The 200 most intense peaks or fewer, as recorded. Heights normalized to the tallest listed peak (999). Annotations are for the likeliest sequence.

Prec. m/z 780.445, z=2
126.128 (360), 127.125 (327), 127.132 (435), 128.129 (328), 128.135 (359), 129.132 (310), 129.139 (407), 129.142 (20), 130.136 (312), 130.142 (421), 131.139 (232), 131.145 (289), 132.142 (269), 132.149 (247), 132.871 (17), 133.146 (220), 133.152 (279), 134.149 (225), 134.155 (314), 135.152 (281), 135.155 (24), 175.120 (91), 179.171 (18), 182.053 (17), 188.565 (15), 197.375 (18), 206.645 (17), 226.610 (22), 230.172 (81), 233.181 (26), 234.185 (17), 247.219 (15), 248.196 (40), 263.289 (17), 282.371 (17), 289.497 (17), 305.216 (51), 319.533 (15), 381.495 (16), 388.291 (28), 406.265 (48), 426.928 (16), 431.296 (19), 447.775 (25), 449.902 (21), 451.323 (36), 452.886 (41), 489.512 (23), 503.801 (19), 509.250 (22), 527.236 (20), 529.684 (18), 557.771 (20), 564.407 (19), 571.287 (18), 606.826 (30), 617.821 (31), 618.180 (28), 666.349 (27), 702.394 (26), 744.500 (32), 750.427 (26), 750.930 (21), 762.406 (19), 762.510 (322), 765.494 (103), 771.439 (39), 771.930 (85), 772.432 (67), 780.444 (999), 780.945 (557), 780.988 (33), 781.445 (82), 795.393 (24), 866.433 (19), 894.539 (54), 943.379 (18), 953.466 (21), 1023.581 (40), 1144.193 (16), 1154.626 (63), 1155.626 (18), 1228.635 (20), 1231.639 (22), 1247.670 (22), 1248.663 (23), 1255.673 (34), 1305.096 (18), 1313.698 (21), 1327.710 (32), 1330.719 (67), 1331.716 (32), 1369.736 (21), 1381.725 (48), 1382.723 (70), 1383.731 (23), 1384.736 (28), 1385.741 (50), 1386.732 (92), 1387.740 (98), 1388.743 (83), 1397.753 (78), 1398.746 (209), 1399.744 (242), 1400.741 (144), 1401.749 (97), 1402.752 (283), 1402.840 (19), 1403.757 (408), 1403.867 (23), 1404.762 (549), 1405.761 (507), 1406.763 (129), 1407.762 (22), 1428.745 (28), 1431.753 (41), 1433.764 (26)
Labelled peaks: 175.120 y1, 765.494 y4, 894.539 y5, 447.775 y5++, 1023.581 y6, 1154.626 y7, 406.265 b1, 666.349 b3, 795.393 b4, 866.433 b5, 953.466 b6, 771.439 prec-H2O++, 771.930 prec-NH3++, 780.444 prec++, 305.216 cleaved tag, 126.128 reporter, 127.125 reporter, 127.132 reporter, 128.129 reporter, 128.135 reporter, 129.132 reporter, 129.139 reporter, 129.142 reporter, 130.136 reporter, 130.142 reporter, 131.139 reporter, 131.145 reporter, 132.142 reporter, 132.149 reporter, 133.146 reporter, 133.152 reporter, 134.149 reporter, 134.155 reporter, 135.152 reporter, 135.155 reporter, 772.432 prec-NH3++ M+1, 780.945 prec++ M+1, 781.445 prec++ M+2, 1155.626 y7 M+1
Putative peptide: [+304.2071]-TMEEASK[+304.2071]R [0.99]
Bond coverage: 7 of 7
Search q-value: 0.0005
Observed mass: 1558.875 Da
Order not fixed by the main ion series: none

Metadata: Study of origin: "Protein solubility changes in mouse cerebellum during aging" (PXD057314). The specimen is from Mus musculus. Recorded for this sample: run type: fraction series; material: cerebellum; fraction: 64. The protease used was trypsin. Run on Orbitrap Exploris 480, fragmented with HCD.